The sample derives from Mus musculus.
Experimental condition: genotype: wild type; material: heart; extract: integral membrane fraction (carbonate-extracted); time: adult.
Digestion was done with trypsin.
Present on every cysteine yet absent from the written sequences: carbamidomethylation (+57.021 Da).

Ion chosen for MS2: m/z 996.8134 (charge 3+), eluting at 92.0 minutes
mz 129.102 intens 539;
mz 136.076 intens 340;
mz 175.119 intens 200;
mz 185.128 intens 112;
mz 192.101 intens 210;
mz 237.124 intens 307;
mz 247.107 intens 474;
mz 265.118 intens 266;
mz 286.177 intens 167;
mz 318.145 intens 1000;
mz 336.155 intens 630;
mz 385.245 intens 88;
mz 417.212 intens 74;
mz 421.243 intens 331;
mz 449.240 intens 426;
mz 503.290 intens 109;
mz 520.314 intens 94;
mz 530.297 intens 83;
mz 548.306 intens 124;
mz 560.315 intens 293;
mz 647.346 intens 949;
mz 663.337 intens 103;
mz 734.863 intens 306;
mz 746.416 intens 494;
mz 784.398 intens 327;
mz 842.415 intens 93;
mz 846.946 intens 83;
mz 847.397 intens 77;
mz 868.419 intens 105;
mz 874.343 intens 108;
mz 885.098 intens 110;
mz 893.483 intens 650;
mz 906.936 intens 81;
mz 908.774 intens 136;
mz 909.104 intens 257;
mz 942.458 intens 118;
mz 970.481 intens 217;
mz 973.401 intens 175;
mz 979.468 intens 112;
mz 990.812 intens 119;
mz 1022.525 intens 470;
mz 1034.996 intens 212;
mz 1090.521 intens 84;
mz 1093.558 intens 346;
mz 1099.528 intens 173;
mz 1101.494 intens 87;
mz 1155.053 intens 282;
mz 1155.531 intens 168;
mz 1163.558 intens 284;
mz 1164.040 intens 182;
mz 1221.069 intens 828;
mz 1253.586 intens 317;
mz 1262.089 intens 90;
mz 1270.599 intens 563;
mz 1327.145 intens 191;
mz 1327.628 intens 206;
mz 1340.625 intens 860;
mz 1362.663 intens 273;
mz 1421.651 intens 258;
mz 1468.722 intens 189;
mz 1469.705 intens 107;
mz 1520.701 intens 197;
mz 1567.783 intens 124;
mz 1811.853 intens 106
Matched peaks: 136.08 -> imm(Y) | 175.12 -> y1 | 185.13 -> internal AL | 237.12 -> a2 | 247.11 -> b2-H2O | 265.12 -> b2 | 286.18 -> internal TAL | 318.15 -> b3-H2O | 336.16 -> b3 | 385.25 -> internal TALV | 421.24 -> a4 | 449.24 -> b4 | 503.29 -> y4 | 520.31 -> a5 | 530.30 -> b5-H2O | 548.31 -> b5 | 560.32 -> y5 | 647.35 -> y6 | 663.34 -> b6 | 734.86 -> y13(2+) | 746.42 -> y7 | 784.40 -> y14(2+) | 868.42 -> b15(2+) | 885.10 -> y23(3+) | 893.48 -> y8 | 908.77 -> y24(3+) | 909.10 -> y24(3+) isotope | 942.46 -> y25(3+) | 970.48 -> y17(2+) | 990.81 -> precursor-H2O(3+) | 1022.53 -> y9 | 1035.00 -> y18(2+) | 1090.52 -> y19-H2O(2+) | 1093.56 -> y10 | 1099.53 -> y19(2+) | 1155.05 -> y20-NH3(2+) | 1163.56 -> y20(2+) | 1221.07 -> y21(2+) | 1253.59 -> y11 | 1262.09 -> y22-NH3(2+) | 1270.60 -> y22(2+) | 1327.15 -> y23(2+) | 1340.63 -> y12 | 1362.66 -> y24(2+) | 1421.65 -> b12 | 1468.72 -> y13 | 1520.70 -> b13 | 1567.78 -> y14 | 1811.85 -> y16
Putative peptide: YTALVDQEEKEDVKSCAEFVSGSQLR
Confidence: 99%
Mods: only the fixed ones
Molecular formula: C127H202N34O47S
Theoretical neutral mass: 2987.4182 Da
Error: +0.0 ppm
Intensity explained: 87%
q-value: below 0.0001
Protein's organism: Mus musculus
Order not fixed by the main ion series: E11-D12, S23-L25